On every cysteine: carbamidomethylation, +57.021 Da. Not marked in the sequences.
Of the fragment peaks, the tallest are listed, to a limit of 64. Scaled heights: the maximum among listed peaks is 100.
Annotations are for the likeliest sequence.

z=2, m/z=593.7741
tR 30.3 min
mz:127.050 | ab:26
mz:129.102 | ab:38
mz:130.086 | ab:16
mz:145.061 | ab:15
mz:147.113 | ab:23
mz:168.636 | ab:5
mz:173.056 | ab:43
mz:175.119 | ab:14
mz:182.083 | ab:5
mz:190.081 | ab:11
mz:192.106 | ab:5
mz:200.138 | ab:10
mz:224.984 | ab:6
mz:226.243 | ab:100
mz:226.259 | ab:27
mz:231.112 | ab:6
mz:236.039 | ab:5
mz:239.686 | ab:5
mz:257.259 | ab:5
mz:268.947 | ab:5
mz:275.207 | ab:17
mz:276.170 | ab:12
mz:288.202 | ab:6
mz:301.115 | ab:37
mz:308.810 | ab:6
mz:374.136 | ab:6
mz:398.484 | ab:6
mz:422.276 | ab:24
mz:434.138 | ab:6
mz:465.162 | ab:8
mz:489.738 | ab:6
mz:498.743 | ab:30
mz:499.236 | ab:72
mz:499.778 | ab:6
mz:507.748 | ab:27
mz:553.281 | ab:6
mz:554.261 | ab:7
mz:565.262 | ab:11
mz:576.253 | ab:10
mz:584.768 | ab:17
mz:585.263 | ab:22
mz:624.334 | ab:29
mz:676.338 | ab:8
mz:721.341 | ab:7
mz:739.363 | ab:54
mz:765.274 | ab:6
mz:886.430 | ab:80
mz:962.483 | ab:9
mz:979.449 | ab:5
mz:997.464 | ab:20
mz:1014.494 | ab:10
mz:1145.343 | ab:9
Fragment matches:
ion	m/z
y1-H2O	129.102
y1-NH3	130.086
a2	145.061
y1	147.113
b2	173.056
y2	275.207
FK internal	276.170
b3	301.115
y3	422.276
FDSD internal	465.162
y8-H2O^2	498.743
y8-NH3^2	499.236
y8^2	507.748
y9^2	565.262
precursor-H2O^2	584.768
precursor-NH3^2	585.263
y5	624.334
y6	739.363
b7	765.274
y7	886.430
y8-NH3	997.464
y8	1014.494
First choice: GDQFDSDFKK
Probability: 99%
Not ruled out: nothing close
Mods: none
Calculated mass: 1185.5302 Da
Intensity explained: 64%
Bonds covered: 8 of 9
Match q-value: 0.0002
Residues whose order the peaks leave open: S6-D7

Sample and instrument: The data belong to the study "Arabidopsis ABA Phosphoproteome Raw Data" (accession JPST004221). The analysed material came from Arabidopsis thaliana. Experimental condition: strain: Col-0; genotype: wild type; material: root; treatment: abscisic acid (ABA); dose: 50 µM; time: 0 min; extract: phosphopeptide enrichment (HAMMOC). Proteins were digested with trypsin. Acquisition details: instrument Q Exactive, fragmentation HCD.